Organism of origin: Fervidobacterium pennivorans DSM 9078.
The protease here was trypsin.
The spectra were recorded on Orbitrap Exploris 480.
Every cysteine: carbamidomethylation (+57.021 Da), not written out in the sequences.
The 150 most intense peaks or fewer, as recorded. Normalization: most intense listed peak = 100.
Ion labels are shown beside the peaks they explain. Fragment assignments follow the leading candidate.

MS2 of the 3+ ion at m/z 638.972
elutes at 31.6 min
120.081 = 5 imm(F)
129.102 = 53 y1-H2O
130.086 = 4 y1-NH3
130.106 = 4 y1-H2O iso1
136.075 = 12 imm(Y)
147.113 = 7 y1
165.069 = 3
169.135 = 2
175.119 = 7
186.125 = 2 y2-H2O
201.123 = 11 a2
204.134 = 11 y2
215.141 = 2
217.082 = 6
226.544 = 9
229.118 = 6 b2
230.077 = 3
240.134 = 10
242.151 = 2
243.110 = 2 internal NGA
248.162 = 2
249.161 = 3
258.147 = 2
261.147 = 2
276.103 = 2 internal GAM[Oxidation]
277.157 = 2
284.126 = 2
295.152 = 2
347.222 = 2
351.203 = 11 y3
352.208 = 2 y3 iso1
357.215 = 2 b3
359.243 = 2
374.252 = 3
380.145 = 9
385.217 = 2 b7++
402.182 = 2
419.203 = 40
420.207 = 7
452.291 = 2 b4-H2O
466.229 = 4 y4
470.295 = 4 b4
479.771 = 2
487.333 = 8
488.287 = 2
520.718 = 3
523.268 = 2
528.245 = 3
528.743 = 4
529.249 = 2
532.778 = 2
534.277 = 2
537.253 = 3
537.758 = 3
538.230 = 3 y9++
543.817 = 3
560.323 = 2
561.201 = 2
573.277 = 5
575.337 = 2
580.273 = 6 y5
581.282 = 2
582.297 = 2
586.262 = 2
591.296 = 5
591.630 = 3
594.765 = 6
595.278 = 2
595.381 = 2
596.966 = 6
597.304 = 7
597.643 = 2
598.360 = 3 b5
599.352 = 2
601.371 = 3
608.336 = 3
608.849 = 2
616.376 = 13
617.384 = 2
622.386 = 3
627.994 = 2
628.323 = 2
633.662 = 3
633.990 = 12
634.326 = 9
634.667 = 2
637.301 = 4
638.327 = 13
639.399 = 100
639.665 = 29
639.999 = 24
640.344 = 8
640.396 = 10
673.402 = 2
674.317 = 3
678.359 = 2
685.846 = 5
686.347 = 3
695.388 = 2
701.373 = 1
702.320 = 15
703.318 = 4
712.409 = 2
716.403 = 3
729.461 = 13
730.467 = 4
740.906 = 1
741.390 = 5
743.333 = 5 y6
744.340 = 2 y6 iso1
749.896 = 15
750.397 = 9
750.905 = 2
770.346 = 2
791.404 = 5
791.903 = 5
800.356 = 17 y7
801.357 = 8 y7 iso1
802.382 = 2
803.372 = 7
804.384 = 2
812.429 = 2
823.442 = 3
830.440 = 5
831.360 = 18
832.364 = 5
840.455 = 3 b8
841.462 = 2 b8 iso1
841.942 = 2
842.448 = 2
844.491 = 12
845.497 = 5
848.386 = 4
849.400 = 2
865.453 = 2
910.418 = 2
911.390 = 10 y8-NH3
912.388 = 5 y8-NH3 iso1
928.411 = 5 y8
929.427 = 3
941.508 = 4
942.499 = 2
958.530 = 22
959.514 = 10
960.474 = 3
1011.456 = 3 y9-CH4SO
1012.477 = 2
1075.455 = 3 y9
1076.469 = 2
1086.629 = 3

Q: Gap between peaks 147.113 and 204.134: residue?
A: The gap is 57.021, which matches glycine (G), residue mass 57.021.

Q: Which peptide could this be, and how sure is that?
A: VEKLQNGAM[Oxidation]QGYNDFGK
Probability correct: 0.99